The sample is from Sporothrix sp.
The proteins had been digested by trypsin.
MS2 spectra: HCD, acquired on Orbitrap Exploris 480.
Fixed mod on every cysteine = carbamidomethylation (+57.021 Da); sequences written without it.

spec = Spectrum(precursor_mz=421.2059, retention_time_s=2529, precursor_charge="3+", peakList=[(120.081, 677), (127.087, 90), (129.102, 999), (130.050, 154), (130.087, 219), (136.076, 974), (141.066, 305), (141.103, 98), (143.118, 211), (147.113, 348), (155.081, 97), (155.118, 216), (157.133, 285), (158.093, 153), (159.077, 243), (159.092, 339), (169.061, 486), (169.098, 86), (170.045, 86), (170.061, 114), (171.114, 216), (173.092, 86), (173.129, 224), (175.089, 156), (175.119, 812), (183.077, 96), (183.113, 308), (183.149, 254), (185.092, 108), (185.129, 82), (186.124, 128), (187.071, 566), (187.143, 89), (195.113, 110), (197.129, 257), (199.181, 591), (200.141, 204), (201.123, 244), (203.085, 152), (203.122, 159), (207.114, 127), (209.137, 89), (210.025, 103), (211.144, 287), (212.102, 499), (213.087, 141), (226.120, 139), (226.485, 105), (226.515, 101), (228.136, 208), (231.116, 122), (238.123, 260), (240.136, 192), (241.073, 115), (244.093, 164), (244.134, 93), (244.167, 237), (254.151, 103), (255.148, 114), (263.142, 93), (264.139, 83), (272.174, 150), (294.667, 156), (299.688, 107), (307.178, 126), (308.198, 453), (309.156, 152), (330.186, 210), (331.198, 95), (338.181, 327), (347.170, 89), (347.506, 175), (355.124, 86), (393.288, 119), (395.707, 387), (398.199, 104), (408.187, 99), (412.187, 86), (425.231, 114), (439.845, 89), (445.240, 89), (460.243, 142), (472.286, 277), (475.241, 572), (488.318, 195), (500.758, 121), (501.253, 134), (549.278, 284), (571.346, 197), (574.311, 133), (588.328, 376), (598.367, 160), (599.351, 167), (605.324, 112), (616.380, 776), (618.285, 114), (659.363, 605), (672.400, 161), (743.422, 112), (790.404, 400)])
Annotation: y1 +R = 175.119, y2 +Y = 338.181, y3 +H = 475.241, y3++ = 238.123, y4 +I = 588.328, y4++ = 294.667, y5 +A = 659.363, y5++ = 330.186, y6 +M = 790.404, y6++ = 395.707, y7++ +V = 445.240, b2 +EG = 187.071, b3 +G = 244.093, y1-NH3 = 158.093, y8-H2O++ = 500.758, y8-NH3++ = 501.253, b2-H2O = 169.061, b4-H2O = 355.124, a2 = 159.077, immonium Y = 136.076
Best hit: EGGEVMAIHYR
ID confidence: 99%
Mods: none
Theoretical neutral mass: 1260.5921 Da
Error: +3.0 ppm
Share of listed intensity explained: 31%
Observed mass: 1260.596 Da